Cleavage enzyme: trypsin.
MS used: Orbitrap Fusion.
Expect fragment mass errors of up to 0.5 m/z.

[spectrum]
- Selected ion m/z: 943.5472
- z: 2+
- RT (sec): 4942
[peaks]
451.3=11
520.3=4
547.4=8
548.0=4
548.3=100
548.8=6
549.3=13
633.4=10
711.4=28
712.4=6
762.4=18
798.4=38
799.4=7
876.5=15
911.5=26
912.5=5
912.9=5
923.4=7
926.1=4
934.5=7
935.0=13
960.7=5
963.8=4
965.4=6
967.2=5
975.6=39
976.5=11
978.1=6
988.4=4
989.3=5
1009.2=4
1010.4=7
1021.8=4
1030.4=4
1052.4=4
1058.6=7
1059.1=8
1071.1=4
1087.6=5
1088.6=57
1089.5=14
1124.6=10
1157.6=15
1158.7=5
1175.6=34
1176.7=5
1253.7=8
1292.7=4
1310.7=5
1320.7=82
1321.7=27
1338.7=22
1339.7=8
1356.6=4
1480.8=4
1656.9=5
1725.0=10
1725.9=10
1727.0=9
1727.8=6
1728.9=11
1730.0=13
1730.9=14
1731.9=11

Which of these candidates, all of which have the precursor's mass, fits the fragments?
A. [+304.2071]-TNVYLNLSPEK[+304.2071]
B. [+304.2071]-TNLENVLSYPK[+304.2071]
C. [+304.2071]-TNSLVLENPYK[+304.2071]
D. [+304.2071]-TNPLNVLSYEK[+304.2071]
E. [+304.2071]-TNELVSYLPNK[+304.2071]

The peptide is [+304.2071]-TNLENVLSYPK[+304.2071] (B). The b and y ion matches total 4 for A, 17 for B, 5 for C, 3 for D and 6 for E.

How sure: firm
What each peak is:
ion	m/z
y1	451.3
b2	520.3
y2	548.3
b3	633.4
y3	711.4
y3 13C	712.4
b4	762.4
y4	798.4
y4 13C	799.4
b5	876.5
y5	911.5
y5 13C	912.5
parent-H2O^2	934.5
b6	975.6
b6 13C	976.5
y6	1010.4
b7	1088.6
b7 13C	1089.5
y7	1124.6
b8-H2O	1157.6
b8	1175.6
b8 13C	1176.7
y8	1253.7
a9	1310.7
b9-H2O	1320.7
b9	1338.7
b9 13C	1339.7
y10	1480.8